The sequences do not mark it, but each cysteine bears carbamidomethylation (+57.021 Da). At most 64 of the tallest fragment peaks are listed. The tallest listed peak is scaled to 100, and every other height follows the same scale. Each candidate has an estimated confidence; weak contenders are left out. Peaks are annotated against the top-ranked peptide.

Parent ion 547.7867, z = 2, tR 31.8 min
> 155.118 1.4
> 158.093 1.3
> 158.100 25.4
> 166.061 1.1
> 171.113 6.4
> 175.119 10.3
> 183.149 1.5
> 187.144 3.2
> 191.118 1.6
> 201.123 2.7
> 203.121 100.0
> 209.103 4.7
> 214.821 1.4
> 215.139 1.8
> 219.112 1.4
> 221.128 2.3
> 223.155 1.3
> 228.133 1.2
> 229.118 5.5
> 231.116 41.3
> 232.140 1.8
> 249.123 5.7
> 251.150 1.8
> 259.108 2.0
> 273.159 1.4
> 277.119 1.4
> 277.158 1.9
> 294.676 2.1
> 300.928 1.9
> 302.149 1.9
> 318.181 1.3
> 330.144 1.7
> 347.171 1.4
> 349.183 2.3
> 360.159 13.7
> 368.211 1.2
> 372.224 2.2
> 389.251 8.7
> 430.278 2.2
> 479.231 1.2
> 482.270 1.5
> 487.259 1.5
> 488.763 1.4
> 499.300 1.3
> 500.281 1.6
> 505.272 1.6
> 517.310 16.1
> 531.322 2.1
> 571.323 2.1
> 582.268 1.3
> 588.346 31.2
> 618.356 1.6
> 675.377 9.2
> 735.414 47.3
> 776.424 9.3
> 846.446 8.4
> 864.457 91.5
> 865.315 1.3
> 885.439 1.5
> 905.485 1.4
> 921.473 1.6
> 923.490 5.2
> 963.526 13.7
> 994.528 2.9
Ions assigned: 175.119 is y1; 389.251 is y2; 517.310 is y3; 588.346 is y4; 294.676 is y4^2; 735.414 is y5; 368.211 is y5^2; 864.457 is y6; 963.526 is y7; 482.270 is y7^2; 231.116 is b2; 360.159 is b3; 158.093 is y1-17; 372.224 is y2-17; 499.300 is y3-18; 500.281 is y3-17; 571.323 is y4-17; 846.446 is y6-18; 203.121 is a2; 191.118 is int(FA-28); 201.123 is int(VE-28); 219.112 is int(FA); 229.118 is int(VE); 249.123 is int(EF-28); 259.108 is int(EF-18); 277.119 is int(EF); 347.171 is int(FAQ)
Putative peptide: MVEFAQK(hib)R, probability 90%
Theoretical neutral mass: 1093.5590 Da
Precursor error: -0.2 ppm
Bonds covered: 7 of 7
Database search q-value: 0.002
Residues the ladder does not order: none

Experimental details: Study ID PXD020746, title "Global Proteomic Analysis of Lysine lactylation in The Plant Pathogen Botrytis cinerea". Recorded for this sample: organism: Botrytis cinerea; strain: B05.10; material: mycelium; genotype: wild type; medium: YEPD; extract: anti-lactyllysine enriched tryptic peptides. The protease used was trypsin. Acquisition: HCD on Q Exactive HF.